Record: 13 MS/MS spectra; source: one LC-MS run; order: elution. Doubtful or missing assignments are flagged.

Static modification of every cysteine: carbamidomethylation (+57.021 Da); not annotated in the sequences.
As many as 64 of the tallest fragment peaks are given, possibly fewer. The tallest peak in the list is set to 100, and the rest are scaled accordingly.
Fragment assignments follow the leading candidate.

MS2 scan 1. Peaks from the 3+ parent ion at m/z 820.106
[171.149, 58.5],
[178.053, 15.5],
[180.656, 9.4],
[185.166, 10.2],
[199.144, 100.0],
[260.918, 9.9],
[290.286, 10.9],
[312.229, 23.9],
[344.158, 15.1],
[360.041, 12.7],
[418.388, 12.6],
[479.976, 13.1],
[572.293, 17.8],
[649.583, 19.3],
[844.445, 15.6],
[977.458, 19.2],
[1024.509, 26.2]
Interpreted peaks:
a2 171.149
b2 199.144
b3 312.229
y3 344.158
y16++ 844.445
y9 977.458
Putative peptide: VVIVTEELVDGKVVSTSETKHTS isolated at M+1 (tentative, 60%)

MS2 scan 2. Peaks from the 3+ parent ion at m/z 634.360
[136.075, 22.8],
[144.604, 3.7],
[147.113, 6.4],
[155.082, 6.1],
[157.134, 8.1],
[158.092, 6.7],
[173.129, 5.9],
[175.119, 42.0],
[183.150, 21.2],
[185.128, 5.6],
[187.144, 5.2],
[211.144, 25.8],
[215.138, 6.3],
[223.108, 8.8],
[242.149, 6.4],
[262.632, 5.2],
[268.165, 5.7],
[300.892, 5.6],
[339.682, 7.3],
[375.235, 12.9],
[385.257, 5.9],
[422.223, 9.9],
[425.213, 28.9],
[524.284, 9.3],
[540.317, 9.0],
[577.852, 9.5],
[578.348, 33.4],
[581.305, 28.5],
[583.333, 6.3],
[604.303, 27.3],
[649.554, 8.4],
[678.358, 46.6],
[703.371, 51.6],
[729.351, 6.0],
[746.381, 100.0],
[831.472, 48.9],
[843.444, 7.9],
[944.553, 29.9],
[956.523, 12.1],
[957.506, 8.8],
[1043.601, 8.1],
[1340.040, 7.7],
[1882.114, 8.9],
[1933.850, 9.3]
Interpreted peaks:
Y immonium 136.075
y1-NH3 158.092
y1 175.119
internal PL-CO 183.150
a2 187.144
internal PL 211.144
b2 215.138
y3 375.235
b7++ 422.223
y10++ 577.852
y10++ 13C 578.348
y5 604.303
y6 703.371
b6-NH3 729.351
b6 746.381
y7 831.472
b7 843.444
y8 944.553
b8 956.523
Putative peptide: TIRYPDPLIKVNDTVR isolated at M+1 (confident, 99%)
Formula: C85H142N24O25 | Share of listed intensity explained: 65% | Stretches of unproven order: T1-I2, R3-D6, N12-D13, T14-V15

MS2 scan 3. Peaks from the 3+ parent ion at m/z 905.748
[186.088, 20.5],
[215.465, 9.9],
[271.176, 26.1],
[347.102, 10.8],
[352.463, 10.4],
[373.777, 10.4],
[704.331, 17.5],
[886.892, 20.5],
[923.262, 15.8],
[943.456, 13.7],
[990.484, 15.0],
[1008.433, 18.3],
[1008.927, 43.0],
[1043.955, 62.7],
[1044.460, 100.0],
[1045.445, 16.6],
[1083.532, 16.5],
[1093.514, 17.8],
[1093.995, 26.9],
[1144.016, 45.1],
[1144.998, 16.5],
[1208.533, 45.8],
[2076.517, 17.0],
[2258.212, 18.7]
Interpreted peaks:
b3 186.088
y12++ 704.331
y15++ 886.892
y9 990.484
y17++ 1008.433
y17++ 13C 1008.927
y18++ 1043.955
y18++ 13C 1044.460
y20++ 1144.016
y21++ 1208.533
Putative peptide: AGGIETVANEYSDRCTPACVSFGPR isolated at M+1 (fairly confident, 90%)
Formula: C113H176N34O40S2 | Share of listed intensity explained: 63% | Stretches of unproven order: A1-G3, T6-V7, N9-E10, Y11-D13, R14-T16, P17-R25

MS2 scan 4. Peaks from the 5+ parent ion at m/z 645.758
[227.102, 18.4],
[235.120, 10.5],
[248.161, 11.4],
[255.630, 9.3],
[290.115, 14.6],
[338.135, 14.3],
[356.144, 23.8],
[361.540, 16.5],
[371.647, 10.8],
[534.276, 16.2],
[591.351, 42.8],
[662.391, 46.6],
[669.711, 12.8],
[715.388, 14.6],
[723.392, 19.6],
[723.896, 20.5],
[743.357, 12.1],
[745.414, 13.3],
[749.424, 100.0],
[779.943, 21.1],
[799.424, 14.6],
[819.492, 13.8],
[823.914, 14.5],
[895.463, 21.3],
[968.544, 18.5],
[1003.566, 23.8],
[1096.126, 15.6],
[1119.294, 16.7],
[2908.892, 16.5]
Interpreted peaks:
internal PE 227.102
internal PH 235.120
y2 248.161
internal SAM 290.115
internal PEE-H2O 338.135
internal PEE 356.144
y5 591.351
y6 662.391
b14++ 723.392
b14++ 13C 723.896
y7 749.424
b15++ 779.943
b7 819.492
b19++ 1003.566
Putative peptide: KSKPHIQVDIGGGQLKTFAPEEISAMVLTK isolated at M+2 (fairly confident, 90%)
Formula: C144H240N38O43S | Share of listed intensity explained: 63% | Stretches of unproven order: K1-Q7, V8-Q14, K16-A19, P20-I23, M26-L28, T29-K30

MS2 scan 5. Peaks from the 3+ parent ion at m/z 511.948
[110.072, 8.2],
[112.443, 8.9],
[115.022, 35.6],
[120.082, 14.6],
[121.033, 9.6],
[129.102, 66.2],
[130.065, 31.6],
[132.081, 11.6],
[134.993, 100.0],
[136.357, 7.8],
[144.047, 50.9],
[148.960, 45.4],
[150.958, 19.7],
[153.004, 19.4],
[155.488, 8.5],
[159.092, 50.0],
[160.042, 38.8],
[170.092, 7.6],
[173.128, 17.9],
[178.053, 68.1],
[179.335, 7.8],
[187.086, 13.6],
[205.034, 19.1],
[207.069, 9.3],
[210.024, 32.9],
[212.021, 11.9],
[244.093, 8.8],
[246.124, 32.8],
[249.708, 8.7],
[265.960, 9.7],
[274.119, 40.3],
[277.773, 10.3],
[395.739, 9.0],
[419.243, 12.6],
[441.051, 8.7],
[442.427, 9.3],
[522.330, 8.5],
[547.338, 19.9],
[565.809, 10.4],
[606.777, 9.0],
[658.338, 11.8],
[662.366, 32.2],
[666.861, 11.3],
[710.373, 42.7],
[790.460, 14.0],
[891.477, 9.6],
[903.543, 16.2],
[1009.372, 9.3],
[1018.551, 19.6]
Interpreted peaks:
y1-H2O 129.102
W immonium 159.092
a2 173.128
y6++ 395.739
y4 547.338
y10-NH3++ 658.338
y5 662.366
y10++ 666.861
y11++ 710.373
y6 790.460
y7 903.543
Putative peptide: ISWQDLKDLMRK isolated at M+1 (confident, 99%)
Formula: C68H113N19O19S | Share of listed intensity explained: 27% | Stretches of unproven order: W3-D5, L9-K12

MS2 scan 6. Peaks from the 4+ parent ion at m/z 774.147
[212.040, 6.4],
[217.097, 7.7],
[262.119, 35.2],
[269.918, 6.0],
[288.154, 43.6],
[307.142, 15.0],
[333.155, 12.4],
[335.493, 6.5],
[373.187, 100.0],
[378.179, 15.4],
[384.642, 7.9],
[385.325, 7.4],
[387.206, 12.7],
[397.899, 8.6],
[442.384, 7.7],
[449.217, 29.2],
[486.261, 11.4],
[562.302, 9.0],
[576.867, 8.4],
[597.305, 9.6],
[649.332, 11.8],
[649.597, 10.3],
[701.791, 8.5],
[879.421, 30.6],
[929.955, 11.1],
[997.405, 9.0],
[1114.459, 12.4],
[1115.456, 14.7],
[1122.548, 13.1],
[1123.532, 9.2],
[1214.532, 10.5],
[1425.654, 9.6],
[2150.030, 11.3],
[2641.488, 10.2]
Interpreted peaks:
internal SVT 288.154
y2 307.142
y3 378.179
internal CLL 387.206
y4 449.217
y5 562.302
y6 649.332
y8 879.421
y11 1122.548
Putative peptide: AVEDKACNCLLLKVNQIGSVTESLAACK isolated at M+2 (fairly confident, 85%)
Formula: C129H223N37O44S3 | Share of listed intensity explained: 34% | Stretches of unproven order: A1-I17, G18-V20, T21-E22, C27-K28

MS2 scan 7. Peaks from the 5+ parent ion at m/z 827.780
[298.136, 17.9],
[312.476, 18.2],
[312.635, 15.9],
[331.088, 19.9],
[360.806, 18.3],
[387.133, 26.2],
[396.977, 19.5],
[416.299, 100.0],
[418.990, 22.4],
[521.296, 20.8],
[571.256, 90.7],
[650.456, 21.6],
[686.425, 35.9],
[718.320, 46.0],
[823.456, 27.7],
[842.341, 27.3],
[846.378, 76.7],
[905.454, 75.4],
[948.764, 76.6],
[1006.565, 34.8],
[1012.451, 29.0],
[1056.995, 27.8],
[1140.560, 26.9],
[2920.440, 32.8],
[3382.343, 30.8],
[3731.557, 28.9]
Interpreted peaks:
b3 387.133
y3 416.299
b5 571.256
b6 718.320
b7 846.378
y7 905.454
y24+++ 948.764
b9-H2O 1012.451
y19++ 1140.560
Putative peptide: CPEALFQPSFLGMESCGIHETTYNSIMKCDVDIRK isolated at M+1 (tentative, 40%); or CPEALFQPSFLGMESCGIHETTYN(+0.98)SIMKCDVDIRK (doubtful, 10%); or CPEALFQPSFLGMESCGIHETTFNSIM(+15.99)KCDVDIRK isolated at M+1 (doubtful, 5%)

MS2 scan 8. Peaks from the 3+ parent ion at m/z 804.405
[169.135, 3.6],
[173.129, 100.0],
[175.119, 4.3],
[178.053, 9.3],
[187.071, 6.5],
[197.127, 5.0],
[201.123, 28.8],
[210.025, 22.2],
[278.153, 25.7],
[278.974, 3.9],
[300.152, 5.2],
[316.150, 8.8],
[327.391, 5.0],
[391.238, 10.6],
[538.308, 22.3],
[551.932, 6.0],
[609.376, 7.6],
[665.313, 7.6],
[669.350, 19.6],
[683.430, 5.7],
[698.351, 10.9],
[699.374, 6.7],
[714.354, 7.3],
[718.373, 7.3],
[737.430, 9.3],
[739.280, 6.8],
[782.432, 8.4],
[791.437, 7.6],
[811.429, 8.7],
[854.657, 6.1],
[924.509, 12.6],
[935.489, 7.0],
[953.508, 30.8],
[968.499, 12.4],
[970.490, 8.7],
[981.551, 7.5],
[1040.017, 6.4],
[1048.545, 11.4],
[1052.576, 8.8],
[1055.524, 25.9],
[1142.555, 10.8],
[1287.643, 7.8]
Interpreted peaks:
a2 173.129
internal GE 187.071
b2 201.123
y2 278.153
b3 316.150
y3 391.238
y4 538.308
internal PERII 609.376
y5 669.350
b6 698.351
y6 782.432
b7 811.429
b8 924.509
y8 968.499
b9 981.551
b10 1052.576
y9 1055.524
y10 1142.555
Putative peptide: SLDPERIIGATDSSGELMFLMK isolated at M+1 (confident, 99%)
Formula: C104H172N26O35S2 | Share of listed intensity explained: 63% | Stretches of unproven order: S1-L2, P4-R6, T11-D12, G15-E16, M21-K22

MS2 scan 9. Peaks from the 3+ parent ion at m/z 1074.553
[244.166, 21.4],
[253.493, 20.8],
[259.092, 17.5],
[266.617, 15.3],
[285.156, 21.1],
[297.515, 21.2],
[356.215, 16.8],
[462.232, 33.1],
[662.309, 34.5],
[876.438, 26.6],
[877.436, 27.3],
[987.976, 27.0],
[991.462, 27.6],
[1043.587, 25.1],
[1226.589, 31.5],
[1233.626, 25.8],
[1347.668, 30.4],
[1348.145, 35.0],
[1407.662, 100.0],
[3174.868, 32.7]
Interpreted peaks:
internal LEI 356.215
y4 462.232
y6 662.309
y8 876.438
y8 13C 877.436
y9 991.462
y22++ 1226.589
y24++ 1347.668
y13 1407.662
Putative peptide: TLQALEIELQSQLSMKSSLEDTLAETEGR isolated at M+1 (fairly confident, 90%)
Formula: C135H230N36O52S | Share of listed intensity explained: 56% | Organism: Salmo salar | Stretches of unproven order: T1-L5, E6-I7, E8-K16, S17-E20, T22-L23, A24-E25, T26-R29

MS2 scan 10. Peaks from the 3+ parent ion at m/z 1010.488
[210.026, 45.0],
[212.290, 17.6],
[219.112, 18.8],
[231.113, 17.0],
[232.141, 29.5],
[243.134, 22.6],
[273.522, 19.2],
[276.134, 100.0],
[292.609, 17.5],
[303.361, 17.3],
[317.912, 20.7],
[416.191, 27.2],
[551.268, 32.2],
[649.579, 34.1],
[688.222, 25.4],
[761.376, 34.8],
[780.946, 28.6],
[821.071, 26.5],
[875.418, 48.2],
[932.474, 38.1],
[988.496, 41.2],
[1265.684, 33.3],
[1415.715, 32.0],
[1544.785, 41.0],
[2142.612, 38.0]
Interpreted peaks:
internal FA 219.112
y2 232.141
internal LE 243.134
b3 276.134
y7 761.376
y8 875.418
y9 988.496
y13 1415.715
y14 1544.785
Putative peptide: GFAFVEFESAEAAKEALENLNGTEIEGR isolated at M+1 (fairly confident, 90%)
Formula: C133H202N34O47 | Share of listed intensity explained: 46% | Organism: Salmo salar | Stretches of unproven order: G1-A3, F4-K14, A16-N19, G22-E26, G27-R28

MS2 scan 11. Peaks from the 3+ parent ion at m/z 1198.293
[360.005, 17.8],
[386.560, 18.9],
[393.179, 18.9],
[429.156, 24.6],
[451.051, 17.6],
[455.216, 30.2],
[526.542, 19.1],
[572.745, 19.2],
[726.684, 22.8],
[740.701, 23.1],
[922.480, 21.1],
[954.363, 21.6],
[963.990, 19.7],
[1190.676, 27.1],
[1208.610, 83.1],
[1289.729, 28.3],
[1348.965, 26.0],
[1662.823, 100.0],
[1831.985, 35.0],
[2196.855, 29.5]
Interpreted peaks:
internal PCGN 429.156
internal PIED 455.216
y11 1190.676
b10 1208.610
y12 1289.729
b14 1662.823
Putative peptide: TILMMGRYIEPIEDVPCGNIVGLVGVDQYLVK isolated at M+1 (tentative, 50%); or TILMMGRYIEPIEDVPCGN(+0.98)IVGLVGVDQYLVK (doubtful, 10%)
A deamidated peptide is hard to tell from a heavier isotope of the unmodified one.

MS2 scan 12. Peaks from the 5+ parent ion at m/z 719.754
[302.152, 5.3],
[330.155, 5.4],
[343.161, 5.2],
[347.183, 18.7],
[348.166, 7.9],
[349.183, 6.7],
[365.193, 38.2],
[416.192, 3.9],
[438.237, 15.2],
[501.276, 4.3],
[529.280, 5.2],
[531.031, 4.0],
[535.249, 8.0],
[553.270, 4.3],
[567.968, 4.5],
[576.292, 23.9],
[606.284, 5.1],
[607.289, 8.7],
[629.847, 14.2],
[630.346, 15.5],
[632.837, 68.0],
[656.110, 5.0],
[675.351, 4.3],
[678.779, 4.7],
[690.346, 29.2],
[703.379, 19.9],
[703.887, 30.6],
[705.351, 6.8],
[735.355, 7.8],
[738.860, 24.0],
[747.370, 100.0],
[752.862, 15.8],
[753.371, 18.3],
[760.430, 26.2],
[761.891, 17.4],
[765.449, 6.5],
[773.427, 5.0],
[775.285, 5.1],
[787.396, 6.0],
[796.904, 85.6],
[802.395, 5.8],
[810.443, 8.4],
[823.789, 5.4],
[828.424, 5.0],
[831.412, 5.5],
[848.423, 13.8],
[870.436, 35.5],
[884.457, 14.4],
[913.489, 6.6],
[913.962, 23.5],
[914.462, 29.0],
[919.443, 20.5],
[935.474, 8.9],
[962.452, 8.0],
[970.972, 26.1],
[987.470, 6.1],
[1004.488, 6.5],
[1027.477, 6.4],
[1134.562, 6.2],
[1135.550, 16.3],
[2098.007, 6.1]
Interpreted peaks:
internal MGI 302.152
internal NDI 343.161
b3-H2O 347.183
b3-NH3 348.166
y3 349.183
b3 365.193
y8++ 438.237
y5 535.249
y10++ 576.292
y6 606.284
y6 13C 607.289
y11++ 632.837
y12++ 690.346
b14++ 705.351
b7 735.355
y13-NH3++ 738.860
y13++ 747.370
b15-NH3++ 753.371
b15++ 761.891
y14++ 796.904
b8-NH3 831.412
b8 848.423
y15++ 870.436
y16++ 913.962
y16++ 13C 914.462
b18-NH3++ 919.443
b9 935.474
y17-NH3++ 962.452
y17++ 970.972
y9-NH3 987.470
b10-H2O 1004.488
y18-H2O++ 1027.477
y10-NH3 1134.562
Putative peptide: QVHPDTGISSKAMGIMNSFVNDIFERIAGESSR isolated at M+1 (confident, 98%)
Formula: C153H245N45O51S2 | Share of listed intensity explained: 73% | Organism: Salmo salar | Stretches of unproven order: Q1-H3, P4-G7, S10-G14, F24-E25, R26-I27, G29-E30, S31-R33

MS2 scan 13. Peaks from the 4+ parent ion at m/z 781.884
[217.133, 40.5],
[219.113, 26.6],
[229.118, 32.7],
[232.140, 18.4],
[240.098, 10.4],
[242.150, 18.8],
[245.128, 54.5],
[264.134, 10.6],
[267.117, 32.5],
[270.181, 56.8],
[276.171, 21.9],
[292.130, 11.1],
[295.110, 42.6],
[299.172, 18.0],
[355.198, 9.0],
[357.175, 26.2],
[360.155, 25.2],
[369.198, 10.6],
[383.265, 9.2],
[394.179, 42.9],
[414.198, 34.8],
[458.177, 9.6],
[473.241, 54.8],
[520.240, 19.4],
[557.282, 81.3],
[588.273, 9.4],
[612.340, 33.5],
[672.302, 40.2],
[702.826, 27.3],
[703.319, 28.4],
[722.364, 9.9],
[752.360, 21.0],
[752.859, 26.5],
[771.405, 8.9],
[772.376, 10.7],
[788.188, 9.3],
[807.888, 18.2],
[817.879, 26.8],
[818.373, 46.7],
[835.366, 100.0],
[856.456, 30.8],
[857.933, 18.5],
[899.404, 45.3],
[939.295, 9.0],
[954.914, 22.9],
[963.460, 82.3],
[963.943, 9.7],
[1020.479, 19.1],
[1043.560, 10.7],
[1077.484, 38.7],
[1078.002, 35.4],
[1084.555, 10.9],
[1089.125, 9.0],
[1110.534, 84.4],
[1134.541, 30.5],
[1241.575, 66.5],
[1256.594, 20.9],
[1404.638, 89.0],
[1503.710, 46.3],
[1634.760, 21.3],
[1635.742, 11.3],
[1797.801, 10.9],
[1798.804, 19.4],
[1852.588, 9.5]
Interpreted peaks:
internal PF-CO 217.133
internal ID 229.118
y2 232.140
internal LQ 242.150
internal PF 245.128
internal QY-CO 264.134
internal YM-CO 267.117
b3 270.181
internal FK 276.171
internal QY 292.130
internal YM 295.110
internal AIN 299.172
internal DLQ 357.175
internal DPF 360.155
y3 369.198
b4 383.265
internal YMV 394.179
internal AIND 414.198
internal DPFI 473.241
internal DLQY 520.240
y5 557.282
b6 612.340
y6 672.302
y11++ 702.826
y12++ 752.360
y12++ 13C 752.859
y13++ 817.879
y13++ 13C 818.373
y7 835.366
b8 856.456
y14++ 899.404
y15-NH3++ 954.914
y8 963.460
y17++ 1077.484
b10 1084.555
y9 1110.534
y10 1241.575
y11 1404.638
y12 1503.710
y13 1634.760
y14 1797.801
y14 13C 1798.804
Putative peptide: VVAINDPFIDLQYMVYMFKYDSTHGR isolated at M+2 (fairly confident, 85%); or VVAINDPFIDLQ(+0.98)YMVYMFKYDSTHGR isolated at M+1 (doubtful, 15%)
A deamidated peptide is hard to tell from a heavier isotope of the unmodified one.
Formula: C144H212N34O40S2 | Share of listed intensity explained: 82% | Stretches of unproven order: V1-A3, N5-D6, P7-F8, L11-Q12, S22-T23, G25-R26

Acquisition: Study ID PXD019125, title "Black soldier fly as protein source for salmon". Biological source: Salmo salar. Sample conditions: material: skin mucus; time: 7 weeks of feeding. The sample was digested using trypsin. Tandem mass spectra were obtained on Q Exactive by means of HCD fragmentation.